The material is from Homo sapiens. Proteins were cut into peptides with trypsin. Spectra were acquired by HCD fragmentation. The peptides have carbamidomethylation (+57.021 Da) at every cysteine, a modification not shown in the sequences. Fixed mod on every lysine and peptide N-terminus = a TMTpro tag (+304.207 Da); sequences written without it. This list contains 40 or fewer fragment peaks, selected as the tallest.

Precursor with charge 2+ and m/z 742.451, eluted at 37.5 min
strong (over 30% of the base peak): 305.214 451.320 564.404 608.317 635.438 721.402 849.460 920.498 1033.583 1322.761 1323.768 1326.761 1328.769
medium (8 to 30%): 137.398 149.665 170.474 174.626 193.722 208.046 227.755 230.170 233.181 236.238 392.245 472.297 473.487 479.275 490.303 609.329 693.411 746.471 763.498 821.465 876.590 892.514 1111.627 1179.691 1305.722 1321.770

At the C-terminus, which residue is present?
K = lysine.

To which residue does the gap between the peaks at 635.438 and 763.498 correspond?
The step is 128.060; glutamine (Q) has residue mass 128.059 and matches it.

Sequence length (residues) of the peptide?
The peptide has 8 residues.

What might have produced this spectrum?
SSELQAIK, probability 0.99

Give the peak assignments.
305.214 -> cleaved tag, 392.245 -> b1, 451.320 -> y1, 479.275 -> b2, 564.404 -> y2, 608.317 -> b3, 635.438 -> y3, 693.411 -> a4, 721.402 -> b4, 746.471 -> y4-NH3, 763.498 -> y4, 821.465 -> a5, 849.460 -> b5, 876.590 -> y5, 920.498 -> b6, 1033.583 -> b7

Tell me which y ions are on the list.
y1, y2, y3, y4 and y5.

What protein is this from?
RNA-binding protein Raly (RALY, Q9UKM9), residues 184 to 191.

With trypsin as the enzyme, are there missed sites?
No, none.